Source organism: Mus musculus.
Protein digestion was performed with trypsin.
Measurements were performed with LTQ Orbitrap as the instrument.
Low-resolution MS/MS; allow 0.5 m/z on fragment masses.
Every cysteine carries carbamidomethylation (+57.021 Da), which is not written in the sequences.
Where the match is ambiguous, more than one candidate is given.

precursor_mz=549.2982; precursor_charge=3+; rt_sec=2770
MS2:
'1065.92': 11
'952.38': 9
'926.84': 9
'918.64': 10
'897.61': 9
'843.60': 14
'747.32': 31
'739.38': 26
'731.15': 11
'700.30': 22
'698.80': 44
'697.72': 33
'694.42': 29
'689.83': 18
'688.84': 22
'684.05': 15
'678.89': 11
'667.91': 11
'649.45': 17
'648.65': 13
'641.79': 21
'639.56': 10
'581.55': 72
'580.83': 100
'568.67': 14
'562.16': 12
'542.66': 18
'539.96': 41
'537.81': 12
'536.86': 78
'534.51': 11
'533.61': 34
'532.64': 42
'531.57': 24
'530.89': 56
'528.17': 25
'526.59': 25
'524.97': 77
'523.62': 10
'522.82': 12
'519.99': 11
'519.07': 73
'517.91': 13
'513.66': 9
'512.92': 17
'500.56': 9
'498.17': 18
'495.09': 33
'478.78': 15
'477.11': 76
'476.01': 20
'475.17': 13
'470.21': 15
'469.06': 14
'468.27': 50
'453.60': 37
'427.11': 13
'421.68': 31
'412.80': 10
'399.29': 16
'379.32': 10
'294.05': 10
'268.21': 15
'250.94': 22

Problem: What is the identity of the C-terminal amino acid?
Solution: Lysine, K.

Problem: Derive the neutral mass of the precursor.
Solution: The value is 1644.873 Da, the product of (m/z − 1.00728) and 3.

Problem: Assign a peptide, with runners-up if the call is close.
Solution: YSLK[+6.0201]PNDQILAEDK[+6.0201] 0.99

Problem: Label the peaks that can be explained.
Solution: [(477.11, "b8(2+)"), (581.55, "y5"), (468.27, "y4"), (698.80, "y12(2+)"), (495.09, "y13(3+)"), (747.32, "b13(2+)"), (694.42, "y6"), (526.59, "y9(2+)"), (641.79, "y11(2+)"), (498.17, "b4"), (268.21, "y2"), (412.80, "b7(2+)"), (952.38, "b8")]